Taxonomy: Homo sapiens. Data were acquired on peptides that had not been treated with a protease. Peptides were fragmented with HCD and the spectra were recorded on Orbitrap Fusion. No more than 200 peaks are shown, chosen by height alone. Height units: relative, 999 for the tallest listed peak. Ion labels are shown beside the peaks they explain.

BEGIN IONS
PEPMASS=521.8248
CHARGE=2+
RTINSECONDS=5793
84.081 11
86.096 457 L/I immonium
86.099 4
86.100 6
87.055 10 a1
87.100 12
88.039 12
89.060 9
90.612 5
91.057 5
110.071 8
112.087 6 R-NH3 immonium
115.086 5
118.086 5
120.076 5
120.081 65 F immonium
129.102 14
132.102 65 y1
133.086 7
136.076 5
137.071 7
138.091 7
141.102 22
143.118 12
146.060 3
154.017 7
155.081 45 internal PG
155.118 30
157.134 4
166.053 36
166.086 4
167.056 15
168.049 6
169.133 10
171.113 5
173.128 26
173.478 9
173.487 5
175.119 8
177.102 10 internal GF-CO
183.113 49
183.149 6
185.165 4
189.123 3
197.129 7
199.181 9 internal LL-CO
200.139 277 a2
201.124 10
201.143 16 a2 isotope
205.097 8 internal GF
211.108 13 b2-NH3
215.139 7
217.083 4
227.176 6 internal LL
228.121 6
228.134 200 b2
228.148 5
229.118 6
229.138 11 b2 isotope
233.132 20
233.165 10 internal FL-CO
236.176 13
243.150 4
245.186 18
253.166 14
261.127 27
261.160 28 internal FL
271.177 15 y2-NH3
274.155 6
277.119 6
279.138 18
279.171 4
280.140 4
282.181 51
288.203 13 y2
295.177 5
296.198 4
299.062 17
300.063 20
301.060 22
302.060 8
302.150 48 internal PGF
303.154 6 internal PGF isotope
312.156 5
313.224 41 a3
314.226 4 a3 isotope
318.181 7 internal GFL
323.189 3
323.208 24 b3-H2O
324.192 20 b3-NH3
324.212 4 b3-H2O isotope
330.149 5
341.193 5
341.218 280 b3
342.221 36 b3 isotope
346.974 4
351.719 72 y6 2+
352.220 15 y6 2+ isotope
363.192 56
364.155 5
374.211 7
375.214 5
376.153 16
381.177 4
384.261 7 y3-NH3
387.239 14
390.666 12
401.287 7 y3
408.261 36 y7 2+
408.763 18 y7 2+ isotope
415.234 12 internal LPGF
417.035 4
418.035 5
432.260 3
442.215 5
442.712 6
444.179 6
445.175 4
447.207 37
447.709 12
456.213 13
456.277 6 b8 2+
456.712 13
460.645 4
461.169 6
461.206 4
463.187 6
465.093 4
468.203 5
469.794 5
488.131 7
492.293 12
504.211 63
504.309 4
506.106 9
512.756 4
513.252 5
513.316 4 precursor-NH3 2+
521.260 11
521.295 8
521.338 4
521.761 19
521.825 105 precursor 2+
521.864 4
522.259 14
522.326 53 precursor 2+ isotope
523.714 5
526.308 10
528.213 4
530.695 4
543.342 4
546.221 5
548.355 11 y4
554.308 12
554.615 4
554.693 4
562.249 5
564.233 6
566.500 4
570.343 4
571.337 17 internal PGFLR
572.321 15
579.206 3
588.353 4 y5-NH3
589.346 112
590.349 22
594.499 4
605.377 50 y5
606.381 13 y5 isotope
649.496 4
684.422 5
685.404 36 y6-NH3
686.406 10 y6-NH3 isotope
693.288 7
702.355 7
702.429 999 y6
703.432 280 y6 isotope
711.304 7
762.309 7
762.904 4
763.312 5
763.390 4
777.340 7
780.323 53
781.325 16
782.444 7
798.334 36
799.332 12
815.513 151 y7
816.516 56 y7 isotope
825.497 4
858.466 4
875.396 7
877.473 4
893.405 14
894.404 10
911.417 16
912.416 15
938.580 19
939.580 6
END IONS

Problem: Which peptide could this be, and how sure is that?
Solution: NLLPGFLRL - 99%
Apparently also in the isolation window: M(ox)LDSTFSIL (2+, m/z 521.76): 245.19 y2; 261.13 b2; 376.15 b3; 463.19 b4; 564.23 b5; 711.30 b6; 798.33 b7; 911.42 b8